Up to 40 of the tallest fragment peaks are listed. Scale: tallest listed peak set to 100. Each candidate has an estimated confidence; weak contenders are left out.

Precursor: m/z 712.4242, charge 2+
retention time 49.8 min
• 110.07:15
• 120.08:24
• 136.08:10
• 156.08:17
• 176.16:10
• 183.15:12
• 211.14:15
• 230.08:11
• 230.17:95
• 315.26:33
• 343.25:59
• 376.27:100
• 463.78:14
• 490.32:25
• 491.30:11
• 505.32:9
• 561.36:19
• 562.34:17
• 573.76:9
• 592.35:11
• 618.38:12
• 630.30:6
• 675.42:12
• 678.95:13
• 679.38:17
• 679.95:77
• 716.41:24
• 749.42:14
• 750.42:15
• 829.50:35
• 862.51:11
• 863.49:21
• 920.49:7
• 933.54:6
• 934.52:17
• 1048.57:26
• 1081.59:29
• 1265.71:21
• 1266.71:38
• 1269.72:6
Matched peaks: [(376.27, "y1"), (230.17, "tag ion"), (343.25, "b1"), (315.26, "a1"), (1081.59, "y8"), (1048.57, "b8"), (490.32, "b2"), (120.08, "F immonium"), (863.49, "y6"), (561.36, "b3"), (934.52, "y7"), (562.34, "y3"), (749.42, "b5"), (675.42, "y4"), (618.38, "b4"), (862.51, "b6"), (491.30, "y2"), (933.54, "b7")]
Best candidate: (+229.16)-IFAGMLADK(+229.16), very high, 99%
Modified residues: a TMT 6/10/11-plex tag on the N-terminus and a TMT 6/10/11-plex tag on K9
Monoisotopic mass: 1422.8311 Da
Explained intensity: 58%
Probably mixed in: (+229.16)-IASSAGIPLLSM(+15.99)ASSEK(+229.16), charge 3, m/z 712.74; its peaks: y2 505.32, y3 592.35, y4 679.38, b6 716.41, y5 750.42, b7 829.50

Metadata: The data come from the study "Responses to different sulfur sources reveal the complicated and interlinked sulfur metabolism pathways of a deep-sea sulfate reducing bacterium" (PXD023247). Source organism: Oceanidesulfovibrio marinus. Sample details: run type: fraction series; strain: CS1; material: cells. Proteolytic enzyme: trypsin. Tandem mass spectra were obtained on Q Exactive Plus by means of HCD fragmentation.